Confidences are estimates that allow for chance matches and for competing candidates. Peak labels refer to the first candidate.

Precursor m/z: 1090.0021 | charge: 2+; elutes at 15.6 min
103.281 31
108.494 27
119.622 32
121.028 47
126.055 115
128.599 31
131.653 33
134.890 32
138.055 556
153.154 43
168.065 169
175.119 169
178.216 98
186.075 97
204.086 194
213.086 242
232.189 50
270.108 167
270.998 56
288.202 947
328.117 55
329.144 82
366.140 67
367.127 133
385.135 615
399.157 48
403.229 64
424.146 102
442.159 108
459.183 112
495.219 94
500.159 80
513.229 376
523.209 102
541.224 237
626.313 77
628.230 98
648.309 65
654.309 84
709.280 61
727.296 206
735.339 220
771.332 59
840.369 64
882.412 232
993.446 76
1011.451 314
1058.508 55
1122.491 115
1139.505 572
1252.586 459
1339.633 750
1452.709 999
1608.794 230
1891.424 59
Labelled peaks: y1 +R at 175.119, y2 +L at 288.202, y3 +D at 403.229, y5 +NM at 648.309, y6 +S at 735.339, y7 +F at 882.412, y8 +E at 1011.451, y9 +Q at 1139.505, y10 +L at 1252.586, y11 +S at 1339.633, y12 +L at 1452.709, y14 +GV at 1608.794, b4 at 399.157, b7 +GDG at 628.230, b8 +V at 727.296, b9 +L at 840.369, y8-18 at 993.446, y9-17 at 1122.491, b8-18 at 709.280, int DP at 213.086, int PDG at 270.108, int GDGV at 329.144, int DPDG at 385.135, int PDGDG at 442.159, int PDGDGV at 541.224
Candidates:
1. ADPDGDGVLSLQEFSNMDLR, probability 99%
Formula: C91H143N25O35S | Matched intensity: 70% | Bonds covered: 14 of 19 | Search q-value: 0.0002 | Residues the ladder does not order: A1-D4, G5-D6, N16-M17

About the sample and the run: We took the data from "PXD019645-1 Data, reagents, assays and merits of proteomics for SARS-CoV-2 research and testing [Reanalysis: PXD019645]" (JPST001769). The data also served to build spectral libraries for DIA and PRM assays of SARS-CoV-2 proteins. Cleaved with trypsin. The mass spectrometer was Orbitrap Fusion Lumos.